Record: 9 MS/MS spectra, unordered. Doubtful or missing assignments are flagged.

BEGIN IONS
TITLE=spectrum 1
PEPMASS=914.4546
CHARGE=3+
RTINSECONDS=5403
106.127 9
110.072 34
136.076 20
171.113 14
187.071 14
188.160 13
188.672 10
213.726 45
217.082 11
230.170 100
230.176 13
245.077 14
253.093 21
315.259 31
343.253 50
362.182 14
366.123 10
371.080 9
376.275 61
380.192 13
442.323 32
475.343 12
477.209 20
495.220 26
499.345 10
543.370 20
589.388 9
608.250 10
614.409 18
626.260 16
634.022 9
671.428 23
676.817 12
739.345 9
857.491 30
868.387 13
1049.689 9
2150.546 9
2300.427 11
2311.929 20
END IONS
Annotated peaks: 230.170: tag ion | 376.275: y1 | 110.072: imm. H | 495.220: b4 | 477.209: b4-H2O | 626.260: b5 | 362.182: b3-H2O | 380.192: b3 | 868.387: b7 | 475.343: y2 | 608.250: b5-H2O | 589.388: y3 | 739.345: b6
Match: EIHDMLENLGSEGLDALDEANVK(tmt)
Estimated confidence: high
Cleavages seen: 8 of 22
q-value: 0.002
Stretches of unproven order: E1-H3, N8-A20

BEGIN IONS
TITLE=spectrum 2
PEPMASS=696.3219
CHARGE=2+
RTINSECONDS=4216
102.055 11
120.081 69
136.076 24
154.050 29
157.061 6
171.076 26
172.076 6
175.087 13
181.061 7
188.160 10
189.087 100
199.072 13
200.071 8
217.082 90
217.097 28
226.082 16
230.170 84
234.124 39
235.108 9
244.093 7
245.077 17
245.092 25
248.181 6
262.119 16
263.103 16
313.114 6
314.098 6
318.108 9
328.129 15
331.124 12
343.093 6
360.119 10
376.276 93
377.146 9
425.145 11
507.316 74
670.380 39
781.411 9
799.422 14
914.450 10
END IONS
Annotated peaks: 189.087: a2 | 376.276: y1 | 217.082: b2 | 230.170: tag ion | 507.316: y2 | 120.081: imm. F | 234.124: internal-NF-CO | 670.380: y3 | 136.076: imm. Y | 245.077: internal-DE | 263.103: internal-FD | 226.082: internal-EN-H2O | 262.119: internal-NF | 799.422: y4 | 199.072: b2-H2O | 331.124: b3 | 102.055: imm. E | 914.450: y5 | 377.146: internal-NFD | 235.108: internal-FD-CO | 781.411: y4-H2O | 244.093: internal-EN | 313.114: b3-H2O | 314.098: b3-NH3
Match: SENFDEYMK(tmt)
Estimated confidence: very high
Cleavages seen: 7 of 8
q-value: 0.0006
Stretches of unproven order: S1-E2

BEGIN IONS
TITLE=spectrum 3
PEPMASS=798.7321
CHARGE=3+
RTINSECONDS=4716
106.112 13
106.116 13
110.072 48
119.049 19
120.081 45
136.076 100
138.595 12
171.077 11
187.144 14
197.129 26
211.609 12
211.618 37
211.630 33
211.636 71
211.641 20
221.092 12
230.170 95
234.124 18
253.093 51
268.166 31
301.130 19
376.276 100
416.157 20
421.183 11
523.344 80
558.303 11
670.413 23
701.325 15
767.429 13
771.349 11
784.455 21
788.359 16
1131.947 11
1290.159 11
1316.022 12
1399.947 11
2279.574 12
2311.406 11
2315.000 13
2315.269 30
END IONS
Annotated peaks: 136.076: imm. Y | 376.276: y1 | 230.170: tag ion | 523.344: y2 | 253.093: internal-HD | 110.072: imm. H | 120.081: imm. F | 268.166: b3-H2O | 197.129: b2-H2O | 670.413: y3 | 784.455: y4 | 416.157: internal-YHD | 301.130: internal-YH | 788.359: b7 | 701.325: b6 | 187.144: a2 | 767.429: y4-NH3 | 221.092: internal-YG
Match: ITAYHDSVTSTDYGVNFFK(tmt)
Estimated confidence: high
Cleavages seen: 6 of 18
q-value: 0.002
Stretches of unproven order: I1-D6, V8-V15

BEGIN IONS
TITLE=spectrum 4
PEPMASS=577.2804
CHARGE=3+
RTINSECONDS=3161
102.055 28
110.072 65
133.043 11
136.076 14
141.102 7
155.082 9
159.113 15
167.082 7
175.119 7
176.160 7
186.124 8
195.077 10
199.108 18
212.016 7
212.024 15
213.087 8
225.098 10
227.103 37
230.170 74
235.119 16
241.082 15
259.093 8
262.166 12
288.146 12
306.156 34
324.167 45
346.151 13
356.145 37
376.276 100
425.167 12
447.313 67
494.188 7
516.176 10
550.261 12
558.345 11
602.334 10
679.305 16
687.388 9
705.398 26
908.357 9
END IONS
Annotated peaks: 376.276: y1 | 230.170: tag ion | 447.313: y2 | 110.072: imm. H | 324.167: b3 | 356.145: internal-PEE | 227.103: internal-PE | 306.156: b3-H2O | 102.055: imm. E | 705.398: y4 | 199.108: internal-PE-CO | 679.305: b6 | 235.119: internal-HP | 241.082: internal-EE-H2O | 159.113: a2 | 550.261: b5 | 133.043: imm. C(cam) | 558.345: y3-H2O | 225.098: internal-SH | 516.176: internal-PEEC(cam) | 908.357: b8-H2O | 687.388: y4-H2O | 259.093: internal-EE
Match: VSHPEEC(cam)SVEEAK(tmt)
Estimated confidence: very high
Cleavages seen: 6 of 12
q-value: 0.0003
Stretches of unproven order: V1-H3, P4-E5, C7-V9

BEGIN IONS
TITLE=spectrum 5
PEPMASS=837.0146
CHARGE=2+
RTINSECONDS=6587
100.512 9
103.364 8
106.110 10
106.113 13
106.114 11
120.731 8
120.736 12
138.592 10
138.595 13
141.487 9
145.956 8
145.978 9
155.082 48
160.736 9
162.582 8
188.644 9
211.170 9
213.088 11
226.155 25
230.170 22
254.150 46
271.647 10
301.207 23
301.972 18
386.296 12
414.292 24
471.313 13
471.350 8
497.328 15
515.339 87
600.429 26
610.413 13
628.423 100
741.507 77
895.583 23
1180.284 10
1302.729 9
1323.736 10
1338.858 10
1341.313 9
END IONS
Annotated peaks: 628.423: b4 | 515.339: b3 | 741.507: b5 | 155.082: internal-PG | 254.150: internal-PGV | 600.429: a4 | 414.292: b2 | 895.583: b7 | 301.207: b1 | 230.170: tag ion | 497.328: b3-H2O | 610.413: b4-H2O | 386.296: a2
Match: (tmt)-AITLIPGVLETGLF
Estimated confidence: low

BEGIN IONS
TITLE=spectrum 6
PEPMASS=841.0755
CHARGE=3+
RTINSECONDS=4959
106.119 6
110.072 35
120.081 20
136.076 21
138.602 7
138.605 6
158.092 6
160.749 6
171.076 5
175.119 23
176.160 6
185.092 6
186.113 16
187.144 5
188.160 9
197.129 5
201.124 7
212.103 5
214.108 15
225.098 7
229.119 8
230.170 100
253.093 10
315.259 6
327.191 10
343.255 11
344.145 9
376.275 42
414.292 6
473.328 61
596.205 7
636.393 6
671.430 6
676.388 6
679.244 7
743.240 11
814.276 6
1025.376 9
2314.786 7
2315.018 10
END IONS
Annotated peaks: 230.170: tag ion | 473.328: y2 | 376.275: y1 | 110.072: imm. H | 136.076: imm. Y | 743.240: b6 | 253.093: b2 | 344.145: internal-LDD | 1025.376: b9-H2O | 225.098: a2 | 596.205: b5 | 679.244: b6-CH4SO | 814.276: b7 | 636.393: y3
Match: HDNNDM(ox)AQTLLDDVVTSYPK(tmt)
Estimated confidence: high
Cleavages seen: 7 of 19
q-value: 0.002
Stretches of unproven order: H1-D2, N3-D5, Q8-S17

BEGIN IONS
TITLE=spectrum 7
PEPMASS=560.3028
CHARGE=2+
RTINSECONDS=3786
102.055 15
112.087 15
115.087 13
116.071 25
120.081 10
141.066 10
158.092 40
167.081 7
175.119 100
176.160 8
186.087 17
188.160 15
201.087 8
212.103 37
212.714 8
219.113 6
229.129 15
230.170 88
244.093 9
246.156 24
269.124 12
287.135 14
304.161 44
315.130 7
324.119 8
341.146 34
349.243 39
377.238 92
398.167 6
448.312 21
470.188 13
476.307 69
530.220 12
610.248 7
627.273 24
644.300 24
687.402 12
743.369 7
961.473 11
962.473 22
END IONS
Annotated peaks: 175.119: y1 | 377.238: b1 | 230.170: tag ion | 476.307: b2 | 304.161: y2 | 158.092: y1-NH3 | 349.243: a1 | 212.103: internal-PN | 341.146: internal-PNE | 627.273: y5-NH3 | 644.300: y5 | 448.312: a2 | 112.087: imm. R-NH3 | 102.055: imm. E | 287.135: y2-NH3 | 470.188: internal-PNEQ(deam) | 687.402: b4 | 530.220: y4-NH3 | 120.081: imm. F | 244.093: internal-NE | 743.369: y6
Match: (tmt)-FVPNEQ(deam)R
Estimated confidence: very high
Cleavages seen: 5 of 6
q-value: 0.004
Stretches of unproven order: P3-N4

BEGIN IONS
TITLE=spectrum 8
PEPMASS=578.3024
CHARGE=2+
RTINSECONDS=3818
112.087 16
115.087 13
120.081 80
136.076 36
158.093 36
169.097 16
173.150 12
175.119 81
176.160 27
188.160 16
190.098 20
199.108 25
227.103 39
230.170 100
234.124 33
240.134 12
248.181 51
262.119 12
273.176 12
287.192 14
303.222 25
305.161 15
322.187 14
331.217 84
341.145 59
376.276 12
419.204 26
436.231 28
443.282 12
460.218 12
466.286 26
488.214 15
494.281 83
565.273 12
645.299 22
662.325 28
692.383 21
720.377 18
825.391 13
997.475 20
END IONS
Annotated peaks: 230.170: tag ion | 331.217: b1 | 494.281: b2 | 175.119: y1 | 120.081: imm. F | 341.145: internal-PEN | 227.103: internal-PE | 158.093: y1-NH3 | 136.076: imm. Y | 234.124: internal-NF-CO | 436.231: y3 | 662.325: y5 | 466.286: a2 | 419.204: y3-NH3 | 303.222: a1 | 199.108: internal-PE-CO | 645.299: y5-NH3 | 692.383: a4 | 720.377: b4 | 112.087: imm. R-NH3 | 305.161: y2-NH3 | 488.214: internal-PENF | 322.187: y2 | 825.391: y6 | 565.273: y4 | 262.119: internal-NF
Match: (tmt)-TYPENFR
Estimated confidence: very high
Cleavages seen: 6 of 6
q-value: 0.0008
Peptide ends: one end was not made by the enzyme
Stretches of unproven order: none

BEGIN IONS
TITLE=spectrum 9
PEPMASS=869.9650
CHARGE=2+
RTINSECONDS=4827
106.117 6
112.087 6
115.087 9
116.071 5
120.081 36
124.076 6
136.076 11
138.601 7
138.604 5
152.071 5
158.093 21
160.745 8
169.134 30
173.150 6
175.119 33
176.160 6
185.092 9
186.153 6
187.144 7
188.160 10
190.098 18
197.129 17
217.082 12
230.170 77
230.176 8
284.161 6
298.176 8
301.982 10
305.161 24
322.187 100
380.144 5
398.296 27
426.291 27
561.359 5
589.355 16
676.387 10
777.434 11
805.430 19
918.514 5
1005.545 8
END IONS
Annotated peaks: 322.187: y2 | 230.170: tag ion | 120.081: imm. F | 175.119: y1 | 169.134: internal-PV-CO | 426.291: b2 | 398.296: a2 | 305.161: y2-NH3 | 158.093: y1-NH3 | 805.430: b5 | 197.129: internal-PV | 589.355: b3 | 217.082: internal-SE | 777.434: a5 | 136.076: imm. Y | 676.387: b4 | 185.092: internal-SP | 298.176: internal-LSP | 1005.545: b7 | 112.087: imm. R-NH3 | 284.161: internal-SPV | 380.144: internal-YSE | 918.514: b6 | 561.359: a3
Match: (tmt)-PVYSELSPVTDFR
Estimated confidence: very high
Cleavages seen: 8 of 12
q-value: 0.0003
Stretches of unproven order: P1-V2, P8-D11

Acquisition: Species of origin: Drosophila melanogaster. iPOND (isolation of proteins on nascent DNA) coupled to TMT quantitative proteomics was used to identify replication fork-associated proteins in post-MZT Drosophila embryos and cultured S2 cells. EdU pulse-labelled samples were compared with thymidine chase controls across biological replicates multiplexed in one TMT experiment per system. The sample: material: whole embryos; time: 3-5 h after egg laying (post-MZT); extract: iPOND streptavidin pull-down of EdU-labelled nascent chromatin; multiplexed conditions: EdU pulse and thymidine chase replicates. Enzymatic digestion was performed using trypsin. Peptides were fragmented with HCD.